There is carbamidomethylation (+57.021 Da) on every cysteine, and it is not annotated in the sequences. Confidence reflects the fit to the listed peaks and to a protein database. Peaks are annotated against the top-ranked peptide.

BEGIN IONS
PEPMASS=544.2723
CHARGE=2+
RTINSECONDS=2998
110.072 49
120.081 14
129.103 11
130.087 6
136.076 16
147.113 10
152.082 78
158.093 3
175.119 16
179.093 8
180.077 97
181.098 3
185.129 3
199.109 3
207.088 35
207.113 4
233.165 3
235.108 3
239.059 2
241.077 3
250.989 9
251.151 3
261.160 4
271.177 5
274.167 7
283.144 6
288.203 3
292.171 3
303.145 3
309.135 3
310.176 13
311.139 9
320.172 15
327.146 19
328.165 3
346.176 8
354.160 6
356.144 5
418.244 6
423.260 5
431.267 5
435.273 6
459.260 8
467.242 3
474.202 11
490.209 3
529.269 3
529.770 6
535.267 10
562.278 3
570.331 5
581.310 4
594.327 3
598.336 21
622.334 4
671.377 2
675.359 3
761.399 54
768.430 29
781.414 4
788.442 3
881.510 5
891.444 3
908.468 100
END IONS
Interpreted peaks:
* 110.072 = Imm-H
* 120.081 = Imm-F
* 136.076 = Imm-Y
* 152.082 = a1
* 158.093 = y1-17
* 175.119 = y1
* 180.077 = b1
* 233.165 = internal FI-28
* 261.160 = internal FI
* 271.177 = y2-17
* 283.144 = internal FY-28
* 288.203 = y2
* 309.135 = b2-18
* 311.139 = internal FY
* 327.146 = b2
* 418.244 = y3-17
* 435.273 = y3
* 474.202 = internal FYY
* 490.209 = b3
* 535.267 = precursor-18^2+
* 581.310 = y4-17
* 598.336 = y4
* 761.399 = y5
* 891.444 = y6-17
* 908.468 = y6
Best match: [+42.0106]-HFYYFIR (prob. 0.99)
Modified residues: acetylation on the N-terminus | Share of listed intensity explained: 68% | Cleavages seen: 6 of 6 | From protein: MOB kinase activator 3C (MOB3C, Q70IA8) | Residues: 188-194 | Species: Homo sapiens | Precursor neutral mass: 1086.530 Da

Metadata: The sample was prepared from Homo sapiens. The sample was digested using trypsin. Fragmentation: HCD.